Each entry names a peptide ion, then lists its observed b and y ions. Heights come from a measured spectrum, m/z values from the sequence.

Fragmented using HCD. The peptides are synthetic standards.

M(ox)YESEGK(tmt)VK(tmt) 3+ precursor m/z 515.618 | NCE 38
311.106: 15 b2
376.276: 20 y1
416.805: 4 y3++
440.149: 10 b3
445.315: 45 y4++
475.344: 10 y2
509.837: 23 y5++
553.353: 100 y6++
617.874: 84 y7++
699.406: 29 y8++

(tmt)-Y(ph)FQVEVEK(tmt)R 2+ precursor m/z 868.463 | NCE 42
175.119: 75 y1
473.200: 100 b1
532.377: 87 y2
620.268: 36 b2
661.419: 17 y3
748.327: 65 b3
760.488: 33 y4
847.395: 30 b4
889.530: 26 y5
976.438: 41 b5
988.599: 21 y6
1075.506: 17 b6
1204.549: 16 b7
1263.726: 22 y8

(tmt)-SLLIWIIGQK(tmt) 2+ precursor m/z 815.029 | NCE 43
317.202: 61 b1
376.276: 24 y1
430.286: 83 b2
487.305: 3 y6++
504.334: 8 y2
543.370: 100 b3
561.356: 35 y3
656.454: 55 b4
674.440: 23 y4
787.524: 10 y5
842.534: 17 b5
955.618: 6 b6
973.603: 7 y6
1068.702: 1 b7
1086.687: 2 y7

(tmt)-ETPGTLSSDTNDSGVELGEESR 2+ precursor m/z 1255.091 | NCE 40
175.119: 19 y1
262.151: 38 y2
359.213: 92 b1
391.194: 18 y3
460.260: 55 b2
520.236: 5 y4
557.313: 1 b3
577.258: 16 y5
614.335: 13 b4
690.342: 36 y6
715.382: 23 b5
819.384: 10 y7
828.466: 14 b6
915.498: 10 b7
918.453: 5 y8
975.474: 13 y9
1002.531: 4 b8
1062.506: 100 y10
1117.557: 14 b9
1177.533: 9 y11
1218.605: 3 b10
1291.576: 8 y12
1332.648: 3 b11
1392.624: 36 y13
1447.675: 7 b12
1507.651: 4 y14
1534.707: 1 b13
1591.729: 2 b14
1594.683: 6 y15
1681.715: 8 y16
1794.799: 3 y17
1952.868: 2 y19

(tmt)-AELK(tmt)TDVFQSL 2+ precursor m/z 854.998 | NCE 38
132.102: 3 y1
219.134: 2 y2
301.207: 7 b1
347.193: 1 y3
430.250: 11 b2
501.323: 3 b5++
543.334: 4 b3
558.837: 100 b6++
608.371: 23 b7++
681.905: 20 b8++
745.935: 19 b9++
789.451: 5 b10++
900.592: 1 b4
1116.667: 6 b6
1215.735: 2 b7
1362.803: 1 b8

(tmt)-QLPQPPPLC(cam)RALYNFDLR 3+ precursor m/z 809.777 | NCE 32
175.119: 7 y1
288.203: 100 y2
358.229: 26 b1
471.313: 33 b2
696.424: 20 b4
708.903: 3 b10++
827.405: 2 y6
866.454: 12 y14++
882.495: 2 b13++
939.516: 2 b14++
979.009: 31 y16++
1011.526: 2 y8
1035.551: 8 y17++
1070.564: 57 b16++
1127.106: 1 b17++

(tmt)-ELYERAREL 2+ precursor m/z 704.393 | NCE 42
132.102: 6 y1
322.696: 5 y5++
359.213: 100 b1
417.246: 15 y3
460.756: 18 b5++
468.749: 18 y7++
472.297: 54 b2
488.283: 26 y4
496.274: 5 b6++
525.291: 21 y8++
574.325: 55 b7++
635.360: 49 b3
638.846: 29 b8++
644.384: 23 y5
764.403: 49 b4
773.426: 5 y6
936.490: 10 y7
991.541: 13 b6
1049.574: 12 y8